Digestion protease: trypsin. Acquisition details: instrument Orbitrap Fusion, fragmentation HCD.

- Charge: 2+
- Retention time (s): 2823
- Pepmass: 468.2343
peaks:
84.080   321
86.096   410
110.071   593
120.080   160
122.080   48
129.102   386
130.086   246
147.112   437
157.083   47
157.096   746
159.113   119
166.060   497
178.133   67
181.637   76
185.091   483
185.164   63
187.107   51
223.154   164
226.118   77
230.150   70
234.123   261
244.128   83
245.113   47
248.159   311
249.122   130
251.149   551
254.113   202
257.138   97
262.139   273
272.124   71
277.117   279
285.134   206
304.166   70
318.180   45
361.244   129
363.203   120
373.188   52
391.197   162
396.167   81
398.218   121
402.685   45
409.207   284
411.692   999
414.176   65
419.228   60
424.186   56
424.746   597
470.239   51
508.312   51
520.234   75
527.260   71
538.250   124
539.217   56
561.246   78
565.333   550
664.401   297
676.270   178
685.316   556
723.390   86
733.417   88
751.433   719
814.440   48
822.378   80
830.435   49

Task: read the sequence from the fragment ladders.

Precursor: m/z 468.2343; charge: 2+; neutral mass: 934.454 Da.

For the y series, read from the C-terminus and start from water plus a proton (19.018):
y1 147.112: +128.094 = K
y2 262.139: +115.027 = D
y3 409.207: +147.068 = F
y4 538.250: +129.043 = E
y5 685.316: +147.066 = F
y6 822.378: +137.062 = H
From the last y ion to the intact peptide (MH+): 113.08 = L/I

Here is the b series, read from the N-terminus and starting from a proton (1.007):
b2 251.149: +250.142 = perhaps H + L/I (order unknown)
b3 398.218: +147.069 = F
b4 527.260: +129.042 = E
Last b ion to MH+ minus water: 390.19 = residues not identified by this step

IHFEFDK matches; calculated mass 934.455 Da. Note that the steps do not separate L from I.

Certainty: near certain, 99%
Peaks accounted for: [(147.112, "y1"), (262.139, "y2"), (409.207, "y3"), (538.250, "y4"), (685.316, "y5"), (822.378, "y6"), (411.692, "y6^2"), (251.149, "b2"), (398.218, "b3"), (527.260, "b4"), (129.102, "y1-H2O"), (130.086, "y1-NH3"), (244.128, "y2-H2O"), (245.113, "y2-NH3"), (391.197, "y3-H2O"), (520.234, "y4-H2O"), (402.685, "y6-H2O^2"), (223.154, "a2"), (249.122, "int FE-CO"), (257.138, "int HF-CO"), (277.117, "int FE"), (285.134, "int HF"), (396.167, "int HFE-H2O"), (414.176, "int HFE"), (424.186, "int FEF"), (539.217, "int FEFD"), (561.246, "int HFEF"), (84.080, "imm. K-NH3"), (86.096, "imm. L/I"), (110.071, "imm. H"), (120.080, "imm. F")]
Probable co-eluting peptide: SPSVGFITK, 2+, precursor 468.26. Ions: b2 185.091, y2 248.159, b3 272.124, y3 361.244, y4 508.312, y5 565.333, y6 664.401, y7 751.433